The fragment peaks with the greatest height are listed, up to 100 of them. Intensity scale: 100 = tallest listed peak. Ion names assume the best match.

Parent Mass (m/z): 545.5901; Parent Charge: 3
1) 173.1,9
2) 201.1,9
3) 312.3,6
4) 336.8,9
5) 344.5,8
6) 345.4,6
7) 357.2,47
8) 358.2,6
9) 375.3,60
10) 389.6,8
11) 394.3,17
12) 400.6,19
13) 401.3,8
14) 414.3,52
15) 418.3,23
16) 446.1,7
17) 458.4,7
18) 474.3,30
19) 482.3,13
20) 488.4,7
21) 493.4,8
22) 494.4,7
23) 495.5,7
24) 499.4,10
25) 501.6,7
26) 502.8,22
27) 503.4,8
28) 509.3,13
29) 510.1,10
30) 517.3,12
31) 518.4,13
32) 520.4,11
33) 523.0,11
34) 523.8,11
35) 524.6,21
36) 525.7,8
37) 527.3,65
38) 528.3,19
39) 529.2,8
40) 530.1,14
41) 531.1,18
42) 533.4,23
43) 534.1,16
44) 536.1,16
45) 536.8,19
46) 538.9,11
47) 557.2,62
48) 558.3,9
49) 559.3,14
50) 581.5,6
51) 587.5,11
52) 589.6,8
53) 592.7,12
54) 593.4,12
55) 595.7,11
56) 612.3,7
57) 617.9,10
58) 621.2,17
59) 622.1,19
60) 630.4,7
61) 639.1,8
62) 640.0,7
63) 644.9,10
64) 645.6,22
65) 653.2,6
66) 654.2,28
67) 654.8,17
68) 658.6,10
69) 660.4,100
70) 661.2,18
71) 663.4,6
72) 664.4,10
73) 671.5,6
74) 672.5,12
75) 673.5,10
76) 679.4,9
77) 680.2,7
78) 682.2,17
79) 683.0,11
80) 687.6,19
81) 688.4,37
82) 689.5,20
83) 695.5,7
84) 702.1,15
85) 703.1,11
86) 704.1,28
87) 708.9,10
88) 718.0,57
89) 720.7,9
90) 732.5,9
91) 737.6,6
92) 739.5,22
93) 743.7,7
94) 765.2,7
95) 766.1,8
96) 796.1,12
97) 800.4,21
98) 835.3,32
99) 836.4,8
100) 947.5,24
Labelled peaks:
| m/z | ion |
|---|---|
| 557.2 | y4 |
| 718.0 | y12++ |
| 688.4 | y5 |
| 835.3 | y6 |
| 474.3 | b9++ |
| 947.5 | b9 |
| 800.4 | b8 |
| 689.5 | y5 13C |
| 400.6 | b8++ |
| 621.2 | b11++ |
| 394.3 | y3 |
| 559.3 | b6 |
| 482.3 | y7++ |
| 538.9 | y8++ |
| 617.9 | y10++ |
| 201.1 | b2 |
| 558.3 | y4 13C |
| 173.1 | a2 |
| 336.8 | b7++ |
| 836.4 | y6 13C |
| 612.3 | b11-H2O++ |
| 488.4 | b5 |
Likeliest peptide: TVAESALQFMYSC[+57.0215]K
Certainty: secure, 99%
PTMs: carbamidomethylation on C13 | Elemental formula: C71H111N17O23S2 | Mass error: +0.3 ppm | Explained intensity: 27% | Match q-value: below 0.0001 | Precursor neutral mass: 1633.748 Da | Order not shown by the fragments: T1-V2, A3-E4, S12-K14

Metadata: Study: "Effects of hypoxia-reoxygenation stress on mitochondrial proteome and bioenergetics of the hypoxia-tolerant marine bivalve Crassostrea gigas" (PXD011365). The analysed material came from Magallana gigas. Experimental condition: material: gill mitochondria; extract: phosphoprotein-enriched mitochondrial proteins. The protease here was trypsin. Fragment masses are of low resolution, good to about 0.5 m/z.